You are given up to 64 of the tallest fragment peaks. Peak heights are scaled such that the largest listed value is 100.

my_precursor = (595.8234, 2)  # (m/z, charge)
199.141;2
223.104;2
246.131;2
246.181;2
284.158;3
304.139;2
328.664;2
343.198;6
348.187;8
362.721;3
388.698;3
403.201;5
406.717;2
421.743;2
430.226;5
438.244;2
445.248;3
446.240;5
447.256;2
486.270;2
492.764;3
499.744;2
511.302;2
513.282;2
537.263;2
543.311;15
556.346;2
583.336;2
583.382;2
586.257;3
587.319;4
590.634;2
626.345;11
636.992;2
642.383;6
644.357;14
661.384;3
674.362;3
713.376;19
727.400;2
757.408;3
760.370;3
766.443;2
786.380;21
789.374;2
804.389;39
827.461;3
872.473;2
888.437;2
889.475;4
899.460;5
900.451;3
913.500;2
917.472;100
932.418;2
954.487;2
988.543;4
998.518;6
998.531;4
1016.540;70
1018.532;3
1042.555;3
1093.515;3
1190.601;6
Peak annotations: 199.141 VV internal | 343.198 b3 | 430.226 b4 | 543.311 b5 | 626.345 b6-18 | 644.357 b6 | 786.380 b7-18 | 804.389 b7 | 889.475 a8 | 899.460 b8-18 | 900.451 b8-17 | 917.472 b8 | 988.543 a9 | 998.531 b9-18 | 1016.540 b9
Best hit: KDVSLTC(cam)LVVG - firm, 99%
Chemical formula: C51H91N13O17S | Theoretical neutral mass: 1189.6377 Da | Mass error: -4.5 ppm | Share of listed intensity explained: 66% | Cleavages seen: 7 of 10 | Order not shown by the fragments: K1-V3, V10-G11

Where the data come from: The sample was sourced from Rattus norvegicus. Sample details: material: mesenteric artery; extract: anti-acetylated tubulin immunoprecipitation, trypsin and Glu-C digest. The proteins were cleaved with trypsin. Which instrument? timsTOF Pro. The software merged each recognised isotope cluster into one peak at charge 1.